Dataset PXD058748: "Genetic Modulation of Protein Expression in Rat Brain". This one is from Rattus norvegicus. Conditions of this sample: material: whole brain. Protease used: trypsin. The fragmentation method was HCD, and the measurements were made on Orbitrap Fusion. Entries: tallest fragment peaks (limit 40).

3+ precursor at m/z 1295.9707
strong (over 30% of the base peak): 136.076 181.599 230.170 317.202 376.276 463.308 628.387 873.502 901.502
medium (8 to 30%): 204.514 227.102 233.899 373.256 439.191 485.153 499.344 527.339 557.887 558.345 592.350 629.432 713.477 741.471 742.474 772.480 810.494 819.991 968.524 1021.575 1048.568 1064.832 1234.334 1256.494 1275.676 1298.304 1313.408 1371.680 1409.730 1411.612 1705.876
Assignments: 376.276 y_1 +K(tmt); 463.308 y_2 +S; 592.350 y_3 +E; 968.524 y_6 +TQF; 317.202 b_1 +(tmt)-S; 527.339 b_3 +PL; 628.387 b_4 +T; 741.471 b_5 +I; 901.502 b_6 +C(cam); 1048.568 b_7 +F; 499.344 a_3; 713.477 a_5; 873.502 a_6; 136.076 imm. Y; 230.170 cleaved tag
Potential peptides: {"(tmt)-SPLTIC(cam)FPEYPGSNTYEDAAAYIQTQFESK(tmt)": "90%"}
Mods: a TMT 6/10/11-plex tag on the N-terminus, carbamidomethylation on C6 and a TMT 6/10/11-plex tag on K30
Formula: C170[13C]8H263N37[15N]2O56S
Precursor mass error: +1.1 ppm
Intensity explained: 54%
Bonds covered: 10 of 29
Protein: Guanine nucleotide-binding protein G(o) subunit alpha (Gnao1, P59215)
Taxon: Rattus norvegicus
Neutral mass: 3884.890 Da
Order not shown by the fragments: P2-L3, P8-Q24, T25-F27